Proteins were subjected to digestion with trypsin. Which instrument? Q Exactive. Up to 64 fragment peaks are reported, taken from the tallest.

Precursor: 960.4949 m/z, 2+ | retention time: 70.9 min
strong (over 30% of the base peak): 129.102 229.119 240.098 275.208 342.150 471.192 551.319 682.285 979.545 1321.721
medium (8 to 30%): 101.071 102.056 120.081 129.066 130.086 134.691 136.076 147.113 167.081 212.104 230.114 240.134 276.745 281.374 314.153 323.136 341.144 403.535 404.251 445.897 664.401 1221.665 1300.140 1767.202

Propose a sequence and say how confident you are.
[-17.0265]-QMVEQTLQSVELFEKK
Confidence in the match: firm, 99%

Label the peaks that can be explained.
  147.113 y1
  275.208 y2
  404.251 y3
  551.319 y4
  664.401 y5
  979.545 y8
  342.150 b3
  471.192 b4
  129.102 y1-18
  130.086 y1-17
  682.285 b6-18
  314.153 a3
  212.104 int(QT-18)
  229.119 int(VE)
  230.114 int(QT)
  101.071 imm Q
  102.056 imm E
  120.081 imm F